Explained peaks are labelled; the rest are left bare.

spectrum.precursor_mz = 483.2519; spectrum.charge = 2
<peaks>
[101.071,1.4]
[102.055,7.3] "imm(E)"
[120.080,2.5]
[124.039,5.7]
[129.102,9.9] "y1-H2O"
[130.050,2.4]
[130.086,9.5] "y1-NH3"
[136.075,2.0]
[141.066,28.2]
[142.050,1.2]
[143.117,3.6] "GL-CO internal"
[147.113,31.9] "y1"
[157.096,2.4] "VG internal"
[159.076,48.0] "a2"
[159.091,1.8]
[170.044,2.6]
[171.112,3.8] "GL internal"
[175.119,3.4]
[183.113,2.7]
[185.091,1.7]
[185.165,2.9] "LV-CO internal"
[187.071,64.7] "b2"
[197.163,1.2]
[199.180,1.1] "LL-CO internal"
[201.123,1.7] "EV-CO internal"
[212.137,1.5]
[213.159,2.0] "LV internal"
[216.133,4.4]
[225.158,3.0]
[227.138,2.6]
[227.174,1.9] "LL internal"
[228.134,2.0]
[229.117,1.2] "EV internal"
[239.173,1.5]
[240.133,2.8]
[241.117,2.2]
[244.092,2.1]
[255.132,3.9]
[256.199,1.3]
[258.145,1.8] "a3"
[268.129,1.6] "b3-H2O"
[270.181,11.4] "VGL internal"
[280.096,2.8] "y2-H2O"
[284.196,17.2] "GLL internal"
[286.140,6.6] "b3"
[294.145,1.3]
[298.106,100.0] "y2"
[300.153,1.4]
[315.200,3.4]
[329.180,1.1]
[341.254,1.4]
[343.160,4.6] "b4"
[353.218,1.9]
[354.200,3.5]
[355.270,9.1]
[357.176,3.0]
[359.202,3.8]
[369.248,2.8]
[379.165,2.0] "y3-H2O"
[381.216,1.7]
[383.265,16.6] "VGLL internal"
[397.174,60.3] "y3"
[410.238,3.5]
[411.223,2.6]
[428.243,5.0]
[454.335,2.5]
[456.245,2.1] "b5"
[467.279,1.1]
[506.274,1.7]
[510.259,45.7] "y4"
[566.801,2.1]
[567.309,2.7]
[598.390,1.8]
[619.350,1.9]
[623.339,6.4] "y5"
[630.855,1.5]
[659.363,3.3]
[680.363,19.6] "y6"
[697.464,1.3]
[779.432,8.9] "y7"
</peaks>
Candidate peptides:
- GEVGLLVC(+47.98)K, probability 0.90
Mods: trioxidation on C8
Elemental formula: C40H72N10O15S
Theoretical neutral mass: 964.4899 Da
Share of listed intensity explained: 77%
From protein: Long-chain fatty acid transport protein 2 (Slc27a2, O35488)
Position in protein: 420-428
Species: Mus musculus
Order taken from the database: G1-E2

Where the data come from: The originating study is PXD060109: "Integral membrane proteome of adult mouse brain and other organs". The sample was obtained from Mus musculus. The protease used was trypsin.